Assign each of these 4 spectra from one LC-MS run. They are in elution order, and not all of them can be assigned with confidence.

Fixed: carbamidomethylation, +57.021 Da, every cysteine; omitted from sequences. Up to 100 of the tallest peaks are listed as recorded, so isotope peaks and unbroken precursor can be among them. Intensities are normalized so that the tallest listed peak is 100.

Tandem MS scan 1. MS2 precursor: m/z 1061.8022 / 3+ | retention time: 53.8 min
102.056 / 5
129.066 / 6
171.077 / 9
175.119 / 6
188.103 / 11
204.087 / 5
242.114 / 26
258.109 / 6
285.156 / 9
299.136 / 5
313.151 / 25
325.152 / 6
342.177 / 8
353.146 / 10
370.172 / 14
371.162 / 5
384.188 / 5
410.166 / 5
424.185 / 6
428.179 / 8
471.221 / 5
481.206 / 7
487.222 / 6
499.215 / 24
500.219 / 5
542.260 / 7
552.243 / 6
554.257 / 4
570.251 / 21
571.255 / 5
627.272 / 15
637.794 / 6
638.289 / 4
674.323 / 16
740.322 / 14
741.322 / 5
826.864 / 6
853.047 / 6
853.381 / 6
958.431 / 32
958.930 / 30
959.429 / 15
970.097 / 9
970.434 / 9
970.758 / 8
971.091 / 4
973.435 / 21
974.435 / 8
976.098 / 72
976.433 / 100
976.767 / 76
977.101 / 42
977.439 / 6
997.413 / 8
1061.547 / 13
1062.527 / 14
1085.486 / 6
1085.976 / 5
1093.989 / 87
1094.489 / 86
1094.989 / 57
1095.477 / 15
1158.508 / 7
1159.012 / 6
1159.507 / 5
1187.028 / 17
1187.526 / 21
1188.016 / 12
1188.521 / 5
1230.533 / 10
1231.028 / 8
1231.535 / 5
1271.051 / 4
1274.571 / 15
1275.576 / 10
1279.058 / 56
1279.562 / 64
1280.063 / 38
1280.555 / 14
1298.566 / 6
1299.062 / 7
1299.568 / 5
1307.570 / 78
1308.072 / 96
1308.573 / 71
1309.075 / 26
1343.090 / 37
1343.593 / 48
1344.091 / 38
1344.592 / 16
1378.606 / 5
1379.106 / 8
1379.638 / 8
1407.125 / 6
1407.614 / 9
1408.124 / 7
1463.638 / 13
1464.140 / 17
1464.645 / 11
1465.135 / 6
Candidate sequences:
* AGEP(ox)GAAGPSGEP(ox)GTP(ox)GERGEPGFP(ox)GEGGSP(ox)GQR - 0.75
* another sequence or form - 0.25
Measured neutral mass: 3182.385 Da
Peak labels: y31(3+) M+1 = 976.433 | y27(2+) M+1 = 1308.072 | y22(2+) = 1093.989 | y22(2+) M+1 = 1094.489 | y27(2+) = 1307.570 | y31(3+) M+2 = 976.767 | y31(3+) = 976.098 | y27(2+) M+2 = 1308.573 | y26(2+) M+1 = 1279.562 | y22(2+) M+2 = 1094.989 | y26(2+) = 1279.058 | y28(2+) M+1 = 1343.593 | y31(3+) M+3 = 977.101 | y26(2+) M+2 = 1280.063 | y28(2+) M+2 = 1344.091 | y28(2+) = 1343.090 | y19(2+) = 958.431 | y19(2+) M+1 = 958.930 | P(ox)GA internal = 242.114 | y27(2+) M+3 = 1309.075 | P(ox)GAA internal = 313.151 | b6 = 499.215 | y24(2+) M+1 = 1187.526 | b7 = 570.251 | y10 = 973.435 | y31(2+) M+1 = 1464.140 | y24(2+) = 1187.028 | y28(2+) M+3 = 1344.592 | y7 = 674.323 | b8 = 627.272 | y13 = 1274.571 | y19(2+) M+2 = 959.429 | P(ox)GAAG internal = 370.172 | y26(2+) M+3 = 1280.555 | y31(2+) = 1463.638 | y31(2+) M+2 = 1464.645 | y13 M+1 = 1275.576 | b4-H2O = 353.146 | y25(2+) = 1230.533 | P(ox)G internal = 171.077 | b5 = 428.179 | y10 M+1 = 974.435 | b12 = 997.413 | y29(2+) M+1 = 1379.106 | y25(2+) M+1 = 1231.028 | y23(2+) = 1158.508 | a7 = 542.260 | b6-H2O = 481.206 | y27-H2O(2+) M+1 = 1299.062 | y10(2+) = 487.222 | b2 = 129.066 | y13(2+) = 637.794 | y30(2+) = 1407.125 | y27-H2O(2+) = 1298.566 | y1 = 175.119 | y23(2+) M+1 = 1159.012 | b3 = 258.109 | y22-NH3(2+) = 1085.486 | b7-H2O = 552.243 | y31(2+) M+3 = 1465.135 | b4 = 371.162 | E immonium = 102.056 | y29(2+) = 1378.606 | y25(2+) M+2 = 1231.535 | y27-H2O(2+) M+2 = 1299.568 | b5-H2O = 410.166 | P(ox)GQ internal = 299.136 | y23(2+) M+2 = 1159.507 | b6 M+1 = 500.219 | b7 M+1 = 571.255 | a6 = 471.221 | y13(2+) M+1 = 638.289

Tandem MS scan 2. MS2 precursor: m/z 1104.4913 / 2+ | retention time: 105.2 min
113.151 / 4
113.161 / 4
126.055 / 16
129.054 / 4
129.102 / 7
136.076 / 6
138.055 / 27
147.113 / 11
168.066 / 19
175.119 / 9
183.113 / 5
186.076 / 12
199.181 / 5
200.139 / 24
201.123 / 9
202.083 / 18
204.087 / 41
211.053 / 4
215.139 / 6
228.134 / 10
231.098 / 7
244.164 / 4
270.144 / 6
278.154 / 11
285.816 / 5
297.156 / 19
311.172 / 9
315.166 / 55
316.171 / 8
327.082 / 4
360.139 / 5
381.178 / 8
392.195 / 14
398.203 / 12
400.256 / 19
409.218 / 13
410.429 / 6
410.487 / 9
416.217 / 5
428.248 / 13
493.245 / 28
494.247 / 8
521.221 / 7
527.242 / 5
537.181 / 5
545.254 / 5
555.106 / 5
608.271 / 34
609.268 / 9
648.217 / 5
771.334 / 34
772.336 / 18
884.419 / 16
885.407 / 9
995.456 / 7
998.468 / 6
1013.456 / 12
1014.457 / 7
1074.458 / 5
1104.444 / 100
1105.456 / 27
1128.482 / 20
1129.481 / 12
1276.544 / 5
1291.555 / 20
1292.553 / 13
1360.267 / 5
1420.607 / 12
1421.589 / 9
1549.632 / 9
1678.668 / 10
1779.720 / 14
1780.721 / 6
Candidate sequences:
* ISNITEEEYDELFDTNM(ox)K via the M+1 peak - 0.99
Modified residues: oxidation on M17
Monoisotopic mass: 2205.9624 Da
Cleavages seen: 12 of 17
Measured neutral mass: 2206.968 Da (M+1 peak)
Peak labels: b3 = 315.166 | y6 = 771.334 | y10 = 1291.555 | y9 = 1128.482 | b3-H2O = 297.156 | a4 = 400.256 | y6 M+1 = 772.336 | y7 = 884.419 | y14 = 1779.720 | b4 = 428.248 | y10 M+1 = 1292.553 | y9 M+1 = 1129.481 | y11 = 1420.607 | y8 = 1013.456 | y1 = 147.113 | y13 = 1678.668 | y12 = 1549.632 | b2 = 201.123 | b3 M+1 = 316.171 | y8 M+1 = 1014.457 | YDEL internal = 521.221 | y1-H2O = 129.102 | y8-H2O = 995.456 | y14 M+1 = 1780.721 | Y immonium = 136.076 | b2-H2O = 183.113 | TEE internal = 360.139 | EEYD internal = 537.181

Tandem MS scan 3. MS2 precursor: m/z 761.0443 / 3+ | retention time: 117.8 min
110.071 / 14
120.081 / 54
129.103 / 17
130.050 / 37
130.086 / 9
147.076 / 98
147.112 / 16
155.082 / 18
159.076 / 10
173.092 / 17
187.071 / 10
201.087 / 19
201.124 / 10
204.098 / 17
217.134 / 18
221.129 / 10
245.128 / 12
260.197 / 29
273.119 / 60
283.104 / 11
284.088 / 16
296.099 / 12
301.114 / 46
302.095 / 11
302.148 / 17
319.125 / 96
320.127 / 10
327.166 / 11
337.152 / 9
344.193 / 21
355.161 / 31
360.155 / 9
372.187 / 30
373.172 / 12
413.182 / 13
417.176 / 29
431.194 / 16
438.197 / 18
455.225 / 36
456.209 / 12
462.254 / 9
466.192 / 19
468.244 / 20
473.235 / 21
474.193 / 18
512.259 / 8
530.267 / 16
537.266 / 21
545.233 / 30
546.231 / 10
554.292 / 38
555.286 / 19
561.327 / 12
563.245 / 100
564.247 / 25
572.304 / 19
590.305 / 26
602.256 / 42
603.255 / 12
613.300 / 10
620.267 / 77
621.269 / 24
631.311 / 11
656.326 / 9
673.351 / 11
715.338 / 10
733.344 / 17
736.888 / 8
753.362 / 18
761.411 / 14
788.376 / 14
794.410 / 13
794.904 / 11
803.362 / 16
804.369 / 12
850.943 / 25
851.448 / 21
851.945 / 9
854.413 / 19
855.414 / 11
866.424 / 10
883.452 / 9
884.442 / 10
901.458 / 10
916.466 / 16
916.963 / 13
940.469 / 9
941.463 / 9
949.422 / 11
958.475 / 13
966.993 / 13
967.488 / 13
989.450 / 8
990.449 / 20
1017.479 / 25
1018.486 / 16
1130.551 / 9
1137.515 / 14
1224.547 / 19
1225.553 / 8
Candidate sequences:
* EAFTMIDQNRDGLIDVSDLK via the M+1 peak - 0.90
Modified residues: none
Monoisotopic mass: 2279.1104 Da
Cleavages seen: 10 of 19
Measured neutral mass: 2280.111 Da (M+1 peak)
Peak labels: F immonium = 120.081 | y2 = 260.197 | y15(2+) = 850.943 | y15(2+) M+1 = 851.448 | b2 = 201.087 | y1-H2O = 129.103 | a2 = 173.092 | y16(2+) = 916.466 | b4-H2O = 431.194 | y1 = 147.112 | y17(2+) M+1 = 967.488 | y17-NH3(2+) = 958.475 | y16(2+) M+1 = 916.963 | y17(2+) = 966.993 | y14(2+) = 794.410 | y5 = 561.327 | y4 = 462.254 | y15(2+) M+2 = 851.945 | y1-NH3 = 130.086 | y13(2+) = 736.888

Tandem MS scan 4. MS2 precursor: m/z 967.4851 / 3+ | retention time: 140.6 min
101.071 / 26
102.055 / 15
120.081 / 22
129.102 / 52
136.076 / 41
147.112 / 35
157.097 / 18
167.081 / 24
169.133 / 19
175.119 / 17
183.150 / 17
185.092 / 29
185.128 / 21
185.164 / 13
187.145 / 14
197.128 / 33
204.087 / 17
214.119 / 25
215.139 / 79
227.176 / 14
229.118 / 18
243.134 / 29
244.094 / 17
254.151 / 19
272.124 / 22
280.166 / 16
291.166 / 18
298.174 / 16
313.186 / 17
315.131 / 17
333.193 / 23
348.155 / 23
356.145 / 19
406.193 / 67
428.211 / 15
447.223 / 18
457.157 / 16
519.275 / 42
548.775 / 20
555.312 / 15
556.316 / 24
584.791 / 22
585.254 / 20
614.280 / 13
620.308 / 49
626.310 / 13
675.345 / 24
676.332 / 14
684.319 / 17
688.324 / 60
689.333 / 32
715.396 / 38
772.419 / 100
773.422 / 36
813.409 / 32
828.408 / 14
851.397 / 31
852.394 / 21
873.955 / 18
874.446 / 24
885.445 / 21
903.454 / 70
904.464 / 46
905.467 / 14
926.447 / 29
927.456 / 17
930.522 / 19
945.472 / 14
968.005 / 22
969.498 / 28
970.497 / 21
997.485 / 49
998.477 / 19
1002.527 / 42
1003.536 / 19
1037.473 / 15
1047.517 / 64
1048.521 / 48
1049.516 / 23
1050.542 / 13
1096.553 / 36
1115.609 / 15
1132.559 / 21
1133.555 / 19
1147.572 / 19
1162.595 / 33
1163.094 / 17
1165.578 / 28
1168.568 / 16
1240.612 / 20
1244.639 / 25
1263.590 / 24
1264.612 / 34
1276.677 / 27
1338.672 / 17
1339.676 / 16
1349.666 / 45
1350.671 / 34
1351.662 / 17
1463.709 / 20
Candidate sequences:
* ELPDEDKVELAVVNPSYVMGPVLN(deam)GSK - 0.99
Modified residues: deamidation on N24
Monoisotopic mass: 2899.4525 Da
Cleavages seen: 16 of 26
Measured neutral mass: 2899.433 Da
Peak labels: y8 = 772.419 | a2 = 215.139 | y9 = 903.454 | y4 = 406.193 | y1-H2O = 129.102 | b11(2+) = 620.308 | y9 M+1 = 904.464 | y13 = 1349.666 | y5 = 519.275 | y10 = 1002.527 | Y immonium = 136.076 | y7 = 715.396 | y8 M+1 = 773.422 | y1 = 147.112 | y13 M+1 = 1350.671 | b2 = 243.134 | b8 = 926.447 | y11 = 1165.578 | y13(2+) = 675.345 | PSY internal = 348.155 | b10(2+) = 584.791 | y9-H2O = 885.445 | PDEDK internal = 585.254 | y14 = 1463.709 | GPV internal = 254.151 | y11-H2O = 1147.572 | y10 M+1 = 1003.536 | y3 = 291.166 | PSYV internal = 447.223 | VVN internal = 313.186 | b12 = 1338.672 | PDEDKV internal = 684.319 | b8 M+1 = 927.456 | PDED internal = 457.157 | b12 M+1 = 1339.676 | b10 = 1168.568 | b9-H2O = 1037.473 | a1 = 102.055 | y9 M+2 = 905.467

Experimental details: Material from Dreissena rostriformis bugensis was analysed. Experimental condition: material: digestive gland. Proteolysis: trypsin. Tandem mass spectra were obtained on Q Exactive HF-X.